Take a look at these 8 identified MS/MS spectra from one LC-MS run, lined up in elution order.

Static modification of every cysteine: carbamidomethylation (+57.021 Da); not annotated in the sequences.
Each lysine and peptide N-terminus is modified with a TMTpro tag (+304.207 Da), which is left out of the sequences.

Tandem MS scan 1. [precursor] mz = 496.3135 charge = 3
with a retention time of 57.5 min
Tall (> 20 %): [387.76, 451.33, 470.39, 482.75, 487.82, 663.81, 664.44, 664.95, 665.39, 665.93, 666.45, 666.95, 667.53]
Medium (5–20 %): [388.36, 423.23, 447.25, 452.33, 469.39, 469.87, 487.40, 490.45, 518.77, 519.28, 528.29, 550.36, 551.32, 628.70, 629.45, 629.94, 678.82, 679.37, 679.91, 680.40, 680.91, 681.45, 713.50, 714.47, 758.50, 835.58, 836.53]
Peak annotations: 451.33 (y1) | 550.36 (y2) | 713.50 (y3) | 387.76 (b4(2+)) | 518.77 (b6(2+)) | 490.45 (p-H2O(3+)) | 452.33 (y1 M+1)
Proposed peptide: RALEYVK (0.90)
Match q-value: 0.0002 | Protein's organism: Streptomyces formicae | Order not fixed by the main ion series: R1-E4

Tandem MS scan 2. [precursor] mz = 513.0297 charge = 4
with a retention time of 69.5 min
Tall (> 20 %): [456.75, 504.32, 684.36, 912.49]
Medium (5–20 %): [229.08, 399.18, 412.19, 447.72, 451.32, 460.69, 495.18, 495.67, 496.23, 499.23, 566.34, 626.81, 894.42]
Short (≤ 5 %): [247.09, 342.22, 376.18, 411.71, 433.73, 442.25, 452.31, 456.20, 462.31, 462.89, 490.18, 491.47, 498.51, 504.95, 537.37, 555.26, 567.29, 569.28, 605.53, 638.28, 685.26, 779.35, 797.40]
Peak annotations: 451.32 (y1) | 566.34 (y2) | 376.18 (y4(2+)) | 411.71 (y5(2+)) | 569.28 (y8(2+)) | 626.81 (y9(2+)) | 555.26 (b2) | 684.36 (b3) | 797.40 (b4) | 399.18 (b4(2+)) | 912.49 (b5) | 456.75 (b5(2+)) | 537.37 (b2-H2O) | 779.35 (b4-H2O) | 894.42 (b5-H2O) | 452.31 (y1 M+1) | 567.29 (y2 M+1) | 685.26 (b3 M+1)
Proposed peptide: SYEIDLTTANADK (0.99)
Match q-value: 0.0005 | Protein's organism: Streptomyces formicae | Order not fixed by the main ion series: S1-Y2, L6-T8, N10-A11

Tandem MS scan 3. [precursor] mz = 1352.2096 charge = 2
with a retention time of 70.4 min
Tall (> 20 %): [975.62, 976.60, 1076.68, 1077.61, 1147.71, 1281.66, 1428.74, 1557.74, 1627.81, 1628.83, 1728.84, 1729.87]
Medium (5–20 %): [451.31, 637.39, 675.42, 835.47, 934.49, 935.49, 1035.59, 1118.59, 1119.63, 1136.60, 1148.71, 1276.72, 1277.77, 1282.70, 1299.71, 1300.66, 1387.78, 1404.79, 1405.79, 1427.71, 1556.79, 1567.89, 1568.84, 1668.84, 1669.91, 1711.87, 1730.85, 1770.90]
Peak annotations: 451.31 (y1) | 637.39 (y3) | 975.62 (y6) | 1076.68 (y7) | 1147.71 (y8) | 1276.72 (y9) | 1404.79 (y10) | 1567.89 (y11) | 1668.84 (y12) | 675.42 (b4) | 835.47 (b5) | 934.49 (b6) | 1035.59 (b7) | 1136.60 (b8) | 1299.71 (b9) | 1427.71 (b10) | 1556.79 (b11) | 1627.81 (b12) | 1728.84 (b13) | 1387.78 (y10-NH3) | 1118.59 (b8-H2O) | 1281.66 (b9-H2O) | 1711.87 (b13-NH3) | 935.49 (b6 M+1) | 976.60 (y6 M+1) | 1077.61 (y7 M+1) | 1148.71 (y8 M+1) | 1282.70 (b9-H2O M+1)
Proposed peptide: AVAECVTTYQEATPQLADK (0.99)
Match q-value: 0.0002 | Protein's organism: Streptomyces formicae | Order not fixed by the main ion series: A1-E4, P14-L16, A17-D18

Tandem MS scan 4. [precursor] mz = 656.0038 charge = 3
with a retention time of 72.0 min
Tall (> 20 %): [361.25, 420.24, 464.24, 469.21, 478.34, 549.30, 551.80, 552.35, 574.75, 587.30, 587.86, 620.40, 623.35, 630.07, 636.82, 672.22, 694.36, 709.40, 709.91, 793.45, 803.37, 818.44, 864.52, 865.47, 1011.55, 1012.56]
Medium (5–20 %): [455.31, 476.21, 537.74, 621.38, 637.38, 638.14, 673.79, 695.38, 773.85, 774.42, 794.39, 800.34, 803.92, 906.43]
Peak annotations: 361.25 (y3) | 476.21 (y4) | 623.35 (y5) | 694.36 (y6) | 793.45 (y7) | 864.52 (y8) | 1011.55 (y9) | 574.75 (y10(2+)) | 673.79 (y12(2+)) | 709.40 (y13(2+)) | 773.85 (y14(2+)) | 420.24 (b1) | 549.30 (b2) | 620.40 (b3) | 818.44 (b5) | 478.34 (b6(2+)) | 551.80 (b7(2+)) | 587.30 (b8(2+)) | 636.82 (b9(2+)) | 803.37 (b12(2+)) | 800.34 (b5-H2O) | 621.38 (b3 M+1) | 695.38 (y6 M+1) | 794.39 (y7 M+1) | 865.47 (y8 M+1) | 1012.56 (y9 M+1)
Proposed peptide: DEAPTHFAVAFDVSR (0.99)
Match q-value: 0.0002 | Protein's organism: Streptomyces formicae | Order not fixed by the main ion series: P4-T5, V13-R15

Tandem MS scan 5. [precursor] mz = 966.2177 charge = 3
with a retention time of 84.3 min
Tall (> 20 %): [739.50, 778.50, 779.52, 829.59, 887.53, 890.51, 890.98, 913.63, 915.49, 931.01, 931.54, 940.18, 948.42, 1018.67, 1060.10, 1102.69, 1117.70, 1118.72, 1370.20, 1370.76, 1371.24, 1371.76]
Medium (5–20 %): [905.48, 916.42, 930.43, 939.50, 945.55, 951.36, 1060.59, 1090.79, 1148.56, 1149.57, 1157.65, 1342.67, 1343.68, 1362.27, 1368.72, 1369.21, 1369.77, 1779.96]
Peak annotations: 778.50 (y6) | 915.49 (y7) | 1157.65 (y9) | 1779.96 (y15) | 890.51 (y15(2+)) | 940.18 (y16(2+)) | 1090.79 (y19(2+)) | 905.48 (b6) | 1018.67 (b7) | 1117.70 (b8) | 1060.10 (b17(2+)) | 931.01 (y16-H2O(2+)) | 887.53 (b6-H2O) | 779.52 (y6 M+1) | 916.42 (y7 M+1) | 1118.72 (b8 M+1)
Proposed peptide: LLGETSIVPAVNQIELHPHLQQR (0.90)
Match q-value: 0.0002 | Protein's organism: Streptomyces formicae | Order not fixed by the main ion series: L1-E4, T5-S6, P9-I14, E15-L16, P18-R23

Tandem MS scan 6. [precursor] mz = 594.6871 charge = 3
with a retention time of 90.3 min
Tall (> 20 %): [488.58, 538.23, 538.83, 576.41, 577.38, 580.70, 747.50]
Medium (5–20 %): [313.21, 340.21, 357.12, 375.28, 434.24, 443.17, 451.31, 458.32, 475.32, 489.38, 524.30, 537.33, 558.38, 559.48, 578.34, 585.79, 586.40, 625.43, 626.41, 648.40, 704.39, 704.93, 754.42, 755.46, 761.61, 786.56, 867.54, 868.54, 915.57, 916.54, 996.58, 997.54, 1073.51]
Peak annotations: 375.28 (y3) | 488.58 (y4) | 625.43 (y5) | 313.21 (y5(2+)) | 754.42 (y6) | 867.54 (y7) | 434.24 (y7(2+)) | 996.58 (y8) | 475.32 (b2) | 576.41 (b3) | 786.56 (b5) | 915.57 (b6) | 704.39 (b10(2+)) | 558.38 (b3-H2O) | 755.46 (y6 M+1)
Proposed peptide: VATPLELEHLLSR (0.99)
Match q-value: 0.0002 | Protein's organism: Streptomyces formicae | Order not fixed by the main ion series: V1-A2, P4-L5, L11-R13

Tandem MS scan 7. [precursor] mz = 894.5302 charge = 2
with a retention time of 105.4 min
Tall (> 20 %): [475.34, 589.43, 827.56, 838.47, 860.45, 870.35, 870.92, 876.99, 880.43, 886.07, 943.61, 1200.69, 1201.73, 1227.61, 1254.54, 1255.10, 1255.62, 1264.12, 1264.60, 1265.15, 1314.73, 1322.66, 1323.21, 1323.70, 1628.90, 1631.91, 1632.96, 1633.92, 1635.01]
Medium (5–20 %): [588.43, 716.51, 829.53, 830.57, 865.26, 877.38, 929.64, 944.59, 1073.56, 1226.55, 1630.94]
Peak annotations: 589.43 (y5) | 860.45 (y8) | 1200.69 (y12) | 475.34 (b2) | 588.43 (b3) | 716.51 (b5) | 829.53 (b6) | 1201.73 (y12 M+1)
Proposed peptide: GLLGALVAAEATELR (0.90)
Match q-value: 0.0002 | Protein's organism: Streptomyces formicae | Order not fixed by the main ion series: G1-L2, G4-A5, A8-E10, A11-R15

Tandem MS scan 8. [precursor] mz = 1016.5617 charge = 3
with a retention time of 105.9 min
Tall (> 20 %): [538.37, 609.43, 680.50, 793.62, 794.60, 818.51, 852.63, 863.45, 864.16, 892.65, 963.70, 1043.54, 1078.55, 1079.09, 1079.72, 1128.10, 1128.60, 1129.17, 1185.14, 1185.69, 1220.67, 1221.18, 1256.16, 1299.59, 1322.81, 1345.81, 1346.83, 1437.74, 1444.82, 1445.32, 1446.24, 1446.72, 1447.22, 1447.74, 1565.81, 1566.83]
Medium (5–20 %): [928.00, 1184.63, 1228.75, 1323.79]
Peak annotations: 538.37 (y2) | 609.43 (y3) | 680.50 (y4) | 793.62 (y5) | 892.65 (y6) | 963.70 (y7) | 1322.81 (y10) | 1437.74 (y11) | 1565.81 (y13) | 818.51 (b5) | 1345.81 (b10) | 863.45 (b14(2+)) | 1078.55 (b18(2+)) | 1128.10 (b19(2+)) | 1184.63 (b20(2+)) | 1256.16 (b22(2+)) | 1299.59 (b23(2+)) | 1228.75 (b9-H2O) | 794.60 (y5 M+1) | 1323.79 (y10 M+1) | 1346.83 (b10 M+1) | 1566.83 (y13 M+1)
Proposed peptide: ALAEELTTLVHGADQCAAVIAASK (0.99)
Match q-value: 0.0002 | Protein's organism: Streptomyces formicae | Order not fixed by the main ion series: A1-E5, L6-V10, G12-A13, Q15-A17

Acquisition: Origin (species): Streptomyces formicae. Recorded for this sample: material: whole-cell biomass; medium: SFM agar; time: 5 days growth. Proteolysis: trypsin. The mass spectrometer used was Orbitrap Eclipse, with CID as the fragmentation method. Fragment m/z values are accurate only to about 0.5.